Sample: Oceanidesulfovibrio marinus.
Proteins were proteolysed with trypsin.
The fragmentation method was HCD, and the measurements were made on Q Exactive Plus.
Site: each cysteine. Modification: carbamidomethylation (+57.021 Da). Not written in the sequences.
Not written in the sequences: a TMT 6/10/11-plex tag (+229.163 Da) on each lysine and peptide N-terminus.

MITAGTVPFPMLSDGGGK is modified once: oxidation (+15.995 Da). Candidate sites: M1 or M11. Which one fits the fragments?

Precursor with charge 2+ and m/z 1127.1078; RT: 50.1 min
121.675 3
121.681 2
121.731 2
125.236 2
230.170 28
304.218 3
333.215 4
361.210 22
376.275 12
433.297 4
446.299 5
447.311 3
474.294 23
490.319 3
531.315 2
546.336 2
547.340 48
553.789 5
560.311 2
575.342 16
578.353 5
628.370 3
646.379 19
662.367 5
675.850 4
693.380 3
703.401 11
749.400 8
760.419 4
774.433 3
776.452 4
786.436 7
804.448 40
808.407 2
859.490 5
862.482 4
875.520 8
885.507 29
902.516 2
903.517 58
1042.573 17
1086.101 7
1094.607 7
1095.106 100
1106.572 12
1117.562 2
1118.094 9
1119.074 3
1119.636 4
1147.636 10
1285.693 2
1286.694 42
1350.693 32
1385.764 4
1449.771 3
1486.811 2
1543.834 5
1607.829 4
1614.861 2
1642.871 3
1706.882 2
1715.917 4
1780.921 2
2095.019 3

Modified at M11: MITAGTVPFPM[+15.9949]LSDGGGK. M11, not M1, is consistent with b6 at 804.448, b7 at 903.517 and y11 at 1350.693.

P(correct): 99%
Peak annotations:
tag ion 230.170
a1 333.215
b1 361.210
y1 376.275
y2 433.297
a2 446.299
b2 474.294
y3 490.319
y4 547.340
y9++ 553.789
b3 575.342
b4-H2O 628.370
b4 646.379
y5 662.367
y11++ 675.850
b5 703.401
y6 749.400
a6 776.452
b6-H2O 786.436
b6 804.448
y7 862.482
a7 875.520
b7-H2O 885.507
b7 903.517
y9-CH4SO 1042.573
precursor-CH4SO++ 1095.106
y9 1106.572
precursor-H2O++ 1118.094
a9 1119.636
b9 1147.636
y11-CH4SO 1286.694
y11 1350.693
y12-CH4SO 1385.764
y12 1449.771
b12-H2O 1486.811
y14-CH4SO 1543.834
y14 1607.829
y15-CH4SO 1614.861
b14-CH4SO 1642.871
b14 1706.882
y16-CH4SO 1715.917